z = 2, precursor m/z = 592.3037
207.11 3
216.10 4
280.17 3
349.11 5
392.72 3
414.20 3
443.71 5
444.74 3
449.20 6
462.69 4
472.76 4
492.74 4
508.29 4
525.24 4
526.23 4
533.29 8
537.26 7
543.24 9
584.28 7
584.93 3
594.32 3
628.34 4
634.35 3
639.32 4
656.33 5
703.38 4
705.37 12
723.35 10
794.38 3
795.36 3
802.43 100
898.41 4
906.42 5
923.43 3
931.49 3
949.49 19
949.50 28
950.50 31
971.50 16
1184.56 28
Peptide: AYFPATGSELK
Reliability: secure, 99%
PTMs: none
Formula: C55H82N12O17
Calculated monoisotopic mass: 1182.5921 Da
Precursor mass error: +0.6 ppm
Matched intensity: 53%
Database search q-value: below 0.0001
Protein match: TadG/vWA-family protein CpaL (cpaL, A0A0H3C404)
Residues: 599-609
Taxon: Caulobacter vibrioides
Observed mass: 1182.593 Da
Order not shown by the fragments: A1-Y2, G7-S8, E9-K11
Peak annotations: 207.11: a2 | 392.72: y8-H2O++ | 533.29: y5 | 543.24: internal-PATGSE | 634.35: y6 | 705.37: y7 | 795.36: b8 | 802.43: y8 | 931.49: y9-H2O | 949.50: y9 | 950.50: y9 13C

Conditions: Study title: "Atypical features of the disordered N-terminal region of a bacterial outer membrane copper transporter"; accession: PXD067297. The sample was prepared from Caulobacter vibrioides NA1000. Sample details: strain: NA1000; medium: PYE. enzyme=trypsin. The spectra were recorded on timsTOF Pro.